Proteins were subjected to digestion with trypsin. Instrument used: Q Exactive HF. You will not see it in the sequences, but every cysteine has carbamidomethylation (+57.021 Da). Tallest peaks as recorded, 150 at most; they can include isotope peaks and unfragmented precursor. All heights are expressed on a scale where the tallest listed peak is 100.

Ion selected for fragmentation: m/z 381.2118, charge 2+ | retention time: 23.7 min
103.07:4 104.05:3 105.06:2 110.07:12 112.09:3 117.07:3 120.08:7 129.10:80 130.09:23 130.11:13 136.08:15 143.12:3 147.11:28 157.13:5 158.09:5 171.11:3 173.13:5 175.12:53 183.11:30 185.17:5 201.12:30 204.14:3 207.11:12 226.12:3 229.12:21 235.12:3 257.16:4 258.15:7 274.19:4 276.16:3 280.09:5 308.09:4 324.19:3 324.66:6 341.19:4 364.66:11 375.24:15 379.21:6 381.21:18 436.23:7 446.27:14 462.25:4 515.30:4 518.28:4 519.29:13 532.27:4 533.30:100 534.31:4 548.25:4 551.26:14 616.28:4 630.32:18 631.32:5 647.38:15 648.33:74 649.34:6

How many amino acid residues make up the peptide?
7 amino acid residues.

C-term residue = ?
Arginine, R.

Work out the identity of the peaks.
| m/z | ion |
|---|---|
| 112.09 | Imm-R-NH3 |
| 158.09 | y1-NH3+ |
| 175.12 | y1+ |
| 201.12 | a2+ |
| 229.12 | b2+ |
| 257.16 | y2-NH3+ |
| 274.19 | y2+ |
| 375.24 | y3+ |
| 381.21 | parent++ |
| 446.27 | y4+ |
| 515.30 | y5-H2O+ |
| 533.30 | y5+ |
| 534.31 | y5+ M+1 |
| 630.32 | y6-H2O+ |
| 648.33 | y6+ |
| 649.34 | y6+ M+1 |

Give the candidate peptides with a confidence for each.
LDSATVR
Reliability: 99%

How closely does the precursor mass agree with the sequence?
Error in ppm: +1.5 (calculated m/z 381.2112).

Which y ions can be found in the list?
y1, y2, y3, y4, y5 and y6.

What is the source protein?
Liprin-alpha-1 (PPFIA1, Q13136), residues 1192 to 1198.

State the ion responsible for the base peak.
That's y5+ at m/z 533.30, in other words the last 5 residues (SATVR), charge 1+.